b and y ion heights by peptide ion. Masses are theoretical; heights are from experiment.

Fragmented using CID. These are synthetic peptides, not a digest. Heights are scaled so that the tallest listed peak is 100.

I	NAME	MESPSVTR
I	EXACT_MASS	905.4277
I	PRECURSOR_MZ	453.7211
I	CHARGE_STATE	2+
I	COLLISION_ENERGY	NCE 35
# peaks
175.119=1.3% = y_1
261.090=53.8% = b_2
276.167=3.3% = y_2
280.164=1.3% = y_5++
323.680=9.1% = y_6++
348.122=17.7% = b_3
375.235=0.8% = y_3
388.201=0.5% = y_7++
462.267=1.8% = y_4
532.207=0.4% = b_5
559.320=33.8% = y_5
631.276=1.5% = b_6
646.352=100.0% = y_6
732.323=0.9% = b_7
775.394=12.5% = y_7
//

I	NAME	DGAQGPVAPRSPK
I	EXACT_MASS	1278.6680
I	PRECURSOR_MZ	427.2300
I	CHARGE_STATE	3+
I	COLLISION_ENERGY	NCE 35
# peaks
147.113=0.4% = y_1
166.102=0.1% = y_3++
173.056=11.7% = b_2
244.093=18.8% = b_3
244.153=18.8% = y_4++
244.166=18.8% = y_2
292.679=1.5% = y_5++
328.198=7.1% = y_6++
372.151=11.4% = b_4
377.732=0.9% = y_7++
429.173=0.1% = b_5
454.769=100.0% = y_9++
475.246=1.5% = b_10++
518.762=95.0% = b_11++
518.799=95.0% = y_10++
526.226=1.7% = b_6
554.317=17.1% = y_11++
567.289=2.5% = b_12++
582.828=2.9% = y_12++
584.352=3.1% = y_5
625.294=0.5% = b_7
655.389=3.0% = y_6
696.331=0.1% = b_8
754.457=0.6% = y_7
851.510=0.1% = y_8
//

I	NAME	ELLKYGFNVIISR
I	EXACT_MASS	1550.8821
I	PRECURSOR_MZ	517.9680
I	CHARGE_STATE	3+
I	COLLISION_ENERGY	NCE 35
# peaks
175.119=1.8% = y_1
188.121=1.1% = y_3++
243.134=2.7% = b_2
244.663=17.1% = y_4++
262.151=13.3% = y_2
294.197=3.5% = y_5++
324.192=0.1% = b_5++
351.219=4.3% = y_6++
352.703=0.2% = b_6++
356.218=1.0% = b_3
375.235=84.6% = y_3
424.753=1.0% = y_7++
426.237=0.2% = b_7++
453.264=2.0% = y_8++
483.258=4.6% = b_8++
484.313=1.3% = b_4
488.319=100.0% = y_4
532.792=11.1% = b_9++
534.795=38.3% = y_9++
587.388=10.5% = y_5
598.843=10.8% = y_10++
645.876=2.0% = b_11++
647.376=0.3% = b_5
655.385=18.8% = y_11++
689.392=0.3% = b_12++
701.430=3.0% = y_6
704.398=0.2% = b_6
848.499=0.3% = y_7
851.466=0.8% = b_7
905.520=0.2% = y_8
965.509=1.5% = b_8
1064.578=2.0% = b_9
1068.584=0.1% = y_9
1177.662=0.1% = b_10
//

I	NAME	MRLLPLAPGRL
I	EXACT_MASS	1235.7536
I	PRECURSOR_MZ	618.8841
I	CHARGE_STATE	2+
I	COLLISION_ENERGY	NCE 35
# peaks
257.161=0.2% = y_5++
288.149=21.0% = b_2
288.203=21.0% = y_2
306.189=2.0% = b_5++
345.224=4.3% = y_3
362.229=3.8% = y_7++
398.249=2.8% = b_7++
401.233=9.1% = b_3
442.277=24.2% = y_4
446.775=3.5% = b_8++
475.286=8.7% = b_9++
475.313=8.7% = y_9++
513.314=15.9% = y_5
514.317=29.1% = b_4
553.337=100.0% = b_10++
553.364=100.0% = y_10++
611.370=14.5% = b_5
626.398=2.5% = y_6
723.451=85.9% = y_7
724.454=37.1% = b_6
795.491=73.6% = b_7
836.535=30.1% = y_8
892.544=3.7% = b_8
949.565=50.1% = b_9
949.619=50.1% = y_9
1105.666=4.8% = b_10
1105.720=4.8% = y_10
//

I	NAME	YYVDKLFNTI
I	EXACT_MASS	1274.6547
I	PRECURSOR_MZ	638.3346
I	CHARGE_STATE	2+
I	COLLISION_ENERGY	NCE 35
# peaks
233.150=7.8% = y_2
327.134=58.1% = b_2
335.166=0.1% = b_5++
347.193=9.7% = y_3
368.224=0.1% = y_6++
426.202=13.6% = b_3
465.242=2.6% = b_7++
475.271=1.4% = y_8++
494.261=8.9% = y_4
522.263=1.4% = b_8++
541.229=10.2% = b_4
556.803=2.1% = y_9++
572.787=20.1% = b_9++
607.345=10.9% = y_5
669.324=9.1% = b_5
735.440=8.0% = y_6
782.408=22.2% = b_6
850.467=40.7% = y_7
929.477=42.3% = b_7
949.535=100.0% = y_8
1043.520=18.7% = b_8
1112.599=3.2% = y_9
1144.567=5.6% = b_9
//

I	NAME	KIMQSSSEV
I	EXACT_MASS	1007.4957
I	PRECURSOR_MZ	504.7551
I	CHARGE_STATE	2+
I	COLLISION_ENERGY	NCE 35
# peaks
242.186=11.1% = b_2
247.129=8.9% = y_2
251.146=1.0% = b_4++
334.161=10.4% = y_3
338.178=1.8% = b_6++
373.227=25.8% = b_3
381.694=1.9% = b_7++
421.193=7.1% = y_4
446.216=100.0% = b_8++
588.317=11.9% = b_5
636.284=19.5% = y_6
675.349=10.9% = b_6
762.381=19.2% = b_7
767.324=11.5% = y_7
880.408=1.0% = y_8
891.424=74.7% = b_8
//

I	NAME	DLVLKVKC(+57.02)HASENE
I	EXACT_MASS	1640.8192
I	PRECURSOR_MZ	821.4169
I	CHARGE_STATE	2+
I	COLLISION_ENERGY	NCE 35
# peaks
229.118=0.1% = b_2
262.103=1.6% = y_2
328.187=17.6% = b_3
391.146=0.6% = y_3
441.271=5.8% = b_4
478.178=3.7% = y_4
537.238=0.6% = y_9++
547.313=1.3% = b_9++
549.215=2.3% = y_5
569.366=25.8% = b_5
582.832=5.6% = b_10++
601.285=3.7% = y_10++
626.348=3.8% = b_11++
657.827=10.5% = y_11++
668.434=16.7% = b_6
686.274=8.3% = y_6
690.869=16.8% = b_12++
707.361=7.5% = y_12++
747.890=37.6% = b_13++
763.903=100.0% = y_13++
796.529=4.1% = b_7
846.305=10.7% = y_7
956.560=3.7% = b_8
974.400=15.6% = y_8
1073.468=19.8% = y_9
1093.619=7.8% = b_9
1164.656=10.7% = b_10
1201.563=10.0% = y_10
1251.688=2.5% = b_11
1314.647=5.9% = y_11
1380.730=1.2% = b_12
1413.715=0.6% = y_12
1494.773=0.1% = b_13
//

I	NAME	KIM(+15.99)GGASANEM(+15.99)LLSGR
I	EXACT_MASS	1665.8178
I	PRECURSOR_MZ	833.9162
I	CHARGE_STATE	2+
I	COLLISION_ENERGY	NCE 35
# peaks
232.140=0.1% = y_2
242.186=0.2% = b_2
319.172=6.7% = y_3
389.222=0.8% = b_3
432.257=4.4% = y_4
446.243=1.1% = b_4
468.234=0.3% = y_8++
488.232=0.3% = b_10++
503.265=0.9% = b_5
545.341=3.9% = y_5
547.269=0.6% = y_10++
561.750=1.3% = b_11++
574.302=3.0% = b_6
611.298=0.5% = y_12++
618.292=0.4% = b_12++
639.809=2.2% = y_13++
661.334=1.8% = b_7
674.834=0.5% = b_13++
692.376=4.4% = y_6
713.327=5.9% = y_14++
718.350=1.8% = b_14++
732.371=3.0% = b_8
746.860=0.3% = b_15++
769.869=100.0% = y_15++
821.419=2.4% = y_7
846.414=1.2% = b_9
935.461=6.4% = y_8
975.456=4.1% = b_10
1006.499=5.8% = y_9
1093.531=13.9% = y_10
1122.492=1.2% = b_11
1164.568=3.9% = y_11
1221.589=3.9% = y_12
1235.576=1.3% = b_12
1278.611=10.2% = y_13
1348.660=2.5% = b_13
1425.646=3.2% = y_14
1435.692=0.5% = b_14
1492.713=0.4% = b_15
1538.730=0.8% = y_15
//

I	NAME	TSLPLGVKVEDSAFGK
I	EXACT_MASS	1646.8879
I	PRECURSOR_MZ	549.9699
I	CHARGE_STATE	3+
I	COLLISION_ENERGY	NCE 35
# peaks
176.105=0.1% = y_3++
189.087=2.4% = b_2
204.134=0.1% = y_2
255.140=0.1% = y_5++
302.171=1.7% = b_3
312.653=0.1% = y_6++
351.203=0.2% = y_3
377.174=0.1% = y_7++
398.750=0.2% = b_8++
399.224=0.4% = b_4
422.240=0.3% = y_4
426.709=0.6% = y_8++
490.756=1.5% = y_9++
509.272=1.9% = y_5
512.308=1.4% = b_5
512.805=1.4% = b_10++
540.290=0.7% = y_10++
568.801=4.9% = y_11++
569.329=4.9% = b_6
570.319=1.1% = b_11++
624.299=1.0% = y_6
625.343=2.8% = y_12++
649.354=0.3% = b_13++
668.398=0.8% = b_7
673.869=100.0% = y_13++
722.888=0.5% = b_14++
730.411=40.3% = y_14++
751.398=0.5% = b_15++
753.341=0.9% = y_7
773.927=6.2% = y_15++
796.493=0.3% = b_8
852.410=0.6% = y_8
895.561=0.1% = b_9
980.505=0.1% = y_9
1024.604=0.1% = b_10
1079.573=0.1% = y_10
1139.631=0.1% = b_11
1249.679=0.1% = y_12
//

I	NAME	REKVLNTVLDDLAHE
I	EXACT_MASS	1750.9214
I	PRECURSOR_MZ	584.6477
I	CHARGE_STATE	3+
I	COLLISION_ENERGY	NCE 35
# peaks
207.627=0.3% = b_3++
235.124=0.1% = y_4++
257.161=1.0% = b_4++
285.119=18.3% = y_2
286.151=5.8% = b_2
292.637=0.9% = y_5++
313.703=2.4% = b_5++
350.151=1.5% = y_6++
356.156=8.7% = y_3
370.724=6.7% = b_6++
406.693=3.5% = y_7++
414.246=6.5% = b_3
421.248=5.1% = b_7++
456.227=3.9% = y_8++
469.241=25.3% = y_4
470.782=12.9% = b_8++
506.751=4.9% = y_9++
513.314=27.2% = b_4
527.324=14.6% = b_9++
563.772=7.0% = y_10++
584.838=0.2% = b_10++
620.314=3.0% = y_11++
626.398=14.2% = b_5
642.351=29.2% = b_11++
699.294=46.0% = y_6
733.896=1.1% = y_13++
734.412=22.3% = b_13++
740.441=11.6% = b_6
798.417=3.8% = y_14++
802.941=12.8% = b_14++
812.378=100.0% = y_7
841.489=2.8% = b_7
911.447=16.7% = y_8
940.557=3.2% = b_8
1012.495=6.7% = y_9
1053.641=0.5% = b_9
1126.537=1.6% = y_10
1168.668=0.2% = b_10
1239.622=0.1% = y_11
1283.695=0.2% = b_11
//